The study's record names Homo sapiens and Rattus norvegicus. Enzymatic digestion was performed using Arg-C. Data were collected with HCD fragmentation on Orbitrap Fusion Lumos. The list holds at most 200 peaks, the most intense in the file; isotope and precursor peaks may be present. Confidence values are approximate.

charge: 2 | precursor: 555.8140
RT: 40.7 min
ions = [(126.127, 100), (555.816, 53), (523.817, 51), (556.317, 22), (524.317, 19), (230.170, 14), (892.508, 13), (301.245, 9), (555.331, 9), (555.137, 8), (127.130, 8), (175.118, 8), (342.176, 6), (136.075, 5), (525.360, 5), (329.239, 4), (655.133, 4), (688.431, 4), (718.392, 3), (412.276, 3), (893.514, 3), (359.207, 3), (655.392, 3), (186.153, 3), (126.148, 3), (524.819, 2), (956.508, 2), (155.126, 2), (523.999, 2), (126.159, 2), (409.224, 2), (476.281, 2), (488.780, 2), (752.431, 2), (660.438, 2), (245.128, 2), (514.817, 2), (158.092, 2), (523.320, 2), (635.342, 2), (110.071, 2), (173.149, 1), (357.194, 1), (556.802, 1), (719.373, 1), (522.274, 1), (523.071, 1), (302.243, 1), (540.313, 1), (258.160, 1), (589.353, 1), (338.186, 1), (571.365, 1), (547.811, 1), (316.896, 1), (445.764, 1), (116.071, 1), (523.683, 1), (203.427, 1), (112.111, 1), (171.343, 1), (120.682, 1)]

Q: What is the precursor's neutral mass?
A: The m/z less the proton mass (1.00728), all multiplied by 2, is 1109.613 Da.

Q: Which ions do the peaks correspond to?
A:
y1 +R	175.118
y3 +PS	359.207
y4 +Y	522.274
y5 +L	635.342
b1 +(tmt)-V	329.239
b2 +M(ox)	476.281
b3 +L	589.353
b4 +Y	752.431
y1-NH3	158.092
y2-NH3	245.128
y3-NH3	342.176
y6-CH4SO	718.392
b2-CH4SO	412.276
b3-CH4SO	525.360
b4-CH4SO	688.431
a1	301.245
p-CH4SO++	523.817
p++	555.816
Imm-Y	136.075
tag ion	230.170
reporter	126.127
reporter	127.130
p-CH4SO++ isotope	524.317
p-CH4SO++ 2nd isotope	524.819
p++ isotope	556.317

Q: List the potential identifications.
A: (tmt)-VM(ox)LYPSR
Reliability: near certain